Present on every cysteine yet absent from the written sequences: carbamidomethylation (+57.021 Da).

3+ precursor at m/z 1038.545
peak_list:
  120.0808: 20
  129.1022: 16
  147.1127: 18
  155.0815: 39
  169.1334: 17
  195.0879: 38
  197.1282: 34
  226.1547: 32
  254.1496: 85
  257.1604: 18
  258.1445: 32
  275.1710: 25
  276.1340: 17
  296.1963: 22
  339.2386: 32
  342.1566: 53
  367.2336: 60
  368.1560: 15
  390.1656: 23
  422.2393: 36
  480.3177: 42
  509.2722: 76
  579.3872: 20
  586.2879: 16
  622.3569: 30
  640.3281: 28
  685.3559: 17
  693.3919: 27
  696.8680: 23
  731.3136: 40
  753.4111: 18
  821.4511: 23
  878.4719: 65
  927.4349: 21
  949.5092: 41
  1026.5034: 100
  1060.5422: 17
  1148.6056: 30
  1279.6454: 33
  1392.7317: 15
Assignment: GHFPEYPVVPGVILVETMAQAGGAALSFQK (0.99)
Modifications: none | Chemical formula: C144H221N35O40S | Calculated monoisotopic mass: 3112.6056 Da | Cleavages seen: 18 of 29 | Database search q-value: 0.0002 | Protein's organism: Treponema denticola | Neutral mass: 3112.613 Da | Residues whose order the peaks leave open: G1-H2, P4-Y6, P7-V8, P10-V12, V15-M18, A19-Q20, G23-A24
Assigned peaks:
  1026.5034 b9
  254.1496 int(VPG)
  509.2722 y4
  878.4719 y9
  367.2336 int(PGVI)
  342.1566 b3
  480.3177 int(PGVIL)
  949.5092 y10
  731.3136 b6
  155.0815 int(PG)
  195.0879 b2
  422.2393 y3
  197.1282 int(PV)
  1279.6454 b12
  258.1445 y2-NH3
  622.3569 y5
  1148.6056 y12
  640.3281 b12²⁺
  693.3919 y6
  275.1710 y2
  390.1656 int(PEY)
  821.4511 y8
  696.8680 b13²⁺
  296.1963 int(PVV)
  927.4349 b8
  579.3872 int(PGVILV)
  120.0808 immonium F
  147.1127 y1
  753.4111 b14²⁺
  257.1604 y2-H2O
  685.3559 int(PEYPVV)
  169.1334 int(PV-CO)
  276.1340 int(FQ)
  1060.5422 y11-NH3
  586.2879 int(PEYPV)
  129.1022 y1-H2O
  1392.7317 b13

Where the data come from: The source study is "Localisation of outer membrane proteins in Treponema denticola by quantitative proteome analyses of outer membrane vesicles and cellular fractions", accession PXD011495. The analysed material came from Treponema denticola ATCC 35405. Label-free proteomics of Treponema denticola outer membrane vesicles and cellular fractions to localise outer membrane proteins and lipoproteins. Whole cell samples are compared with other fractions across replicates. Experimental condition: strain: ATCC 35405. Proteins were cut into peptides with trypsin. Data were collected on Q Exactive.